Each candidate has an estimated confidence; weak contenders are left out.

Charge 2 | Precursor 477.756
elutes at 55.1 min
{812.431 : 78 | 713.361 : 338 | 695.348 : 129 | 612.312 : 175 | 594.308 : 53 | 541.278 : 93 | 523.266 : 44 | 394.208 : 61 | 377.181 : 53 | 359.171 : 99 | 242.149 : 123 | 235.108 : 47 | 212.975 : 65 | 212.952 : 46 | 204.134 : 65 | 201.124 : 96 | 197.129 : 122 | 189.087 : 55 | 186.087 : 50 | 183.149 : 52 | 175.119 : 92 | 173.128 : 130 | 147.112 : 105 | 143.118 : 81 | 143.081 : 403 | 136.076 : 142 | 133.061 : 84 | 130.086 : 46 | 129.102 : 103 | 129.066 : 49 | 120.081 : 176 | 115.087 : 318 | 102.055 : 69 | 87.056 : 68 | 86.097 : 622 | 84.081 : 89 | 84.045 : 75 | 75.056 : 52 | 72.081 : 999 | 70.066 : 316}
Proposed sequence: AAVTAFW[Trp->Kynurenin]GK (probable, 90%)
Modified residues: oxidation to kynurenine on W7 | Intensity explained: 62% | Bonds covered: 7 of 8 | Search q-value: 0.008 | Protein match: Hemoglobin subunit beta (HBB, P02070) | Protein positions: 8-16 | Measured neutral mass: 953.497 Da
Fragment annotation: y1+ = 147.112, y2+ = 204.134, y3+ = 394.208, y4+ = 541.278, y5+ = 612.312, y6+ = 713.361, y7+ = 812.431, b2+ = 143.081, b3+ = 242.149, y1-H2O+ = 129.102, y1-NH3+ = 130.086, y3-NH3+ = 377.181, y4-H2O+ = 523.266, y6-H2O+ = 695.348, a2+ = 115.087, internal-VT-CO = 173.128, internal-VT = 201.124, immonium V = 72.081, immonium K-NH3 = 84.081, immonium F = 120.081

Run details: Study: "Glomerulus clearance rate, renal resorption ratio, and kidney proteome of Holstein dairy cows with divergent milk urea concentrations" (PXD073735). Sample from Bos taurus. Recorded for this sample: strain: German Holstein; material: kidney cortex and medulla; medium: total mixed ration, 15% crude protein. Peptides were produced with trypsin as the protease. For these measurements the instrument was Q Exactive HF.